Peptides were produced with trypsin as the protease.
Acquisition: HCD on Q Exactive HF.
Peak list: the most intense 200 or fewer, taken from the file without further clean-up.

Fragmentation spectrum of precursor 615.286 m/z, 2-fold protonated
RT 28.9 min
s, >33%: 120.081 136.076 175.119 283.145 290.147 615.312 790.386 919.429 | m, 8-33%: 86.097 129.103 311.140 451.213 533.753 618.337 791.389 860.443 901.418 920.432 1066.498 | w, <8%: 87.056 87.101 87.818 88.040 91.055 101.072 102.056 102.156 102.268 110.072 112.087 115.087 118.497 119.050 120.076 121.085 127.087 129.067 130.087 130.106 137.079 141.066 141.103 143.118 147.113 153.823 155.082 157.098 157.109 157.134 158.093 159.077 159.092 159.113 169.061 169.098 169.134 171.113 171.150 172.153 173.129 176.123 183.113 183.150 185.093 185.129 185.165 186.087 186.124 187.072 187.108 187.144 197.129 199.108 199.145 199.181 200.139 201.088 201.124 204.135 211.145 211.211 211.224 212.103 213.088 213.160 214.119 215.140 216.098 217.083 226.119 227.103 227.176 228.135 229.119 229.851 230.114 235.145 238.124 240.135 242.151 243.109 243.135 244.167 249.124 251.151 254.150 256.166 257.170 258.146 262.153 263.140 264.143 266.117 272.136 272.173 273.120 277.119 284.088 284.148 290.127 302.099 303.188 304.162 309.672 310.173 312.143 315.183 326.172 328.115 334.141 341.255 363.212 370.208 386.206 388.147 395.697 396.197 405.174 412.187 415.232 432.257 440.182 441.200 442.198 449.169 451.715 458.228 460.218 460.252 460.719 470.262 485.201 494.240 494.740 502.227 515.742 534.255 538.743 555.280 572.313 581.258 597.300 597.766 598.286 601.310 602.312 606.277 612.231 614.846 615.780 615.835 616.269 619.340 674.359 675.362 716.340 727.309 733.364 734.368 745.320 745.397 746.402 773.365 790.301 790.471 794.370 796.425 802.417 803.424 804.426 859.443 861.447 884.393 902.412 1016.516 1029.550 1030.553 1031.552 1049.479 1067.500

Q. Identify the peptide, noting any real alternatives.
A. YFEGDWKER
Probability: 99%
Other contenders: none found

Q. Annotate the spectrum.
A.
  175.119 y1
  304.162 y2
  432.257 y3
  618.337 y4
  309.672 y4++
  733.364 y5
  790.386 y6
  395.697 y6++
  919.429 y7
  460.218 y7++
  1066.498 y8
  533.753 y8++
  311.140 b2
  440.182 b3
  612.231 b5
  157.109 y1-H2O
  158.093 y1-NH3
  415.232 y3-NH3
  601.310 y4-NH3
  716.340 y5-NH3
  773.365 y6-NH3
  901.418 y7-H2O
  451.213 y7-H2O++
  1049.479 y8-NH3
  283.145 a2
  412.187 a3
  606.277 parent-H2O++
  159.077 internal EG-CO
  169.061 internal EG-H2O
  187.072 internal EG
  240.135 internal KE-H2O
  249.124 internal FE-CO
  258.146 internal KE
  277.119 internal FE
  284.088 internal EGD-H2O
  302.099 internal EGD
  315.183 internal WK
  334.141 internal FEG
  449.169 internal FEGD
  88.040 imm. D
  102.056 imm. E
  112.087 imm. R-NH3
  120.081 imm. F
  136.076 imm. Y
  159.092 imm. W
  121.085 imm. F iso1
  137.079 imm. Y iso1
  176.123 y1 iso1
  284.148 a2 iso1
  310.173 y4++ iso1
  312.143 b2 iso1
  396.197 y6++ iso1
  451.715 y7-H2O++ iso1
  460.719 y7++ iso1
  534.255 y8++ iso1
  602.312 y4-NH3 iso1
  619.340 y4 iso1
  734.368 y5 iso1
  791.389 y6 iso1
  920.432 y7 iso1
  1067.500 y8 iso1

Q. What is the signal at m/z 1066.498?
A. The identity of the m/z 1066.498 peak is y8: the last 8 residues (FEGDWKER), charge 1+.

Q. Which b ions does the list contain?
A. b2, b3 and b5.